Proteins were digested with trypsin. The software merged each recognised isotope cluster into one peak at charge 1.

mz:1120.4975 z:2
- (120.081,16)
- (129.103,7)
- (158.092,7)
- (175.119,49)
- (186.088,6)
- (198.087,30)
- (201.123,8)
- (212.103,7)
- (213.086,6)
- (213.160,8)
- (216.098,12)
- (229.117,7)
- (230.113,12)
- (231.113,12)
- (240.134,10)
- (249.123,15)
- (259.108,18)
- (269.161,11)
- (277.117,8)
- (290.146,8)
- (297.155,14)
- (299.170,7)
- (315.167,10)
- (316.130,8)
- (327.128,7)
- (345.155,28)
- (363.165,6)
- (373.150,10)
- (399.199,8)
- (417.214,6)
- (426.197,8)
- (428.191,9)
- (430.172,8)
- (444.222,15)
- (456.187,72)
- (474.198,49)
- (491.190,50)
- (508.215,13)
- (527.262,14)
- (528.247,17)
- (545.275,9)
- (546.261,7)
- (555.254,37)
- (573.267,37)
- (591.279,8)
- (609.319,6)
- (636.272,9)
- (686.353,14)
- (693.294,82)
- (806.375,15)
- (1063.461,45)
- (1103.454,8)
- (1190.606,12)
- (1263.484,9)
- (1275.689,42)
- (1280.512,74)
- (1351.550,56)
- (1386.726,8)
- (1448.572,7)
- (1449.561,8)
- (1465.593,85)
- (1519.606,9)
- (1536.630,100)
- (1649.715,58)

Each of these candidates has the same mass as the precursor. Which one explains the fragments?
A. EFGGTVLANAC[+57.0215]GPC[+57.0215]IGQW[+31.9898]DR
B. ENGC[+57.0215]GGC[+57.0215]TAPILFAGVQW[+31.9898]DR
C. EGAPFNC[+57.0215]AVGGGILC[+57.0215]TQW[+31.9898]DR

Answer: A (EFGGTVLANAC[+57.0215]GPC[+57.0215]IGQW[+31.9898]DR).

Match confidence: 0.90
Peak assignments: {"F immonium": 120.081, "y1-NH3": 158.092, "y1": 175.119, "internal-AN": 186.088, "internal-GGT-H2O": 198.087, "internal-TV": 201.123, "internal-VL": 213.160, "internal-GGT": 216.098, "a2": 249.123, "b2-H2O": 259.108, "b2": 277.117, "y2": 290.146, "internal-LAN": 299.170, "internal-GGTV": 315.167, "b3-H2O": 316.130, "internal-FGGT": 363.165, "b4-H2O": 373.150, "b5-H2O": 474.198, "y3-NH3": 491.190, "y3": 508.215, "b6-H2O": 573.267, "b6": 591.279, "y4": 636.272, "b7-H2O": 686.353, "y5": 693.294, "y6": 806.375, "y8": 1063.461, "y9-NH3": 1103.454, "y10-NH3": 1263.484, "y10": 1280.512, "y11": 1351.550, "y12-NH3": 1448.572, "y12": 1465.593, "y13-NH3": 1519.606, "y13": 1536.630, "y14": 1649.715}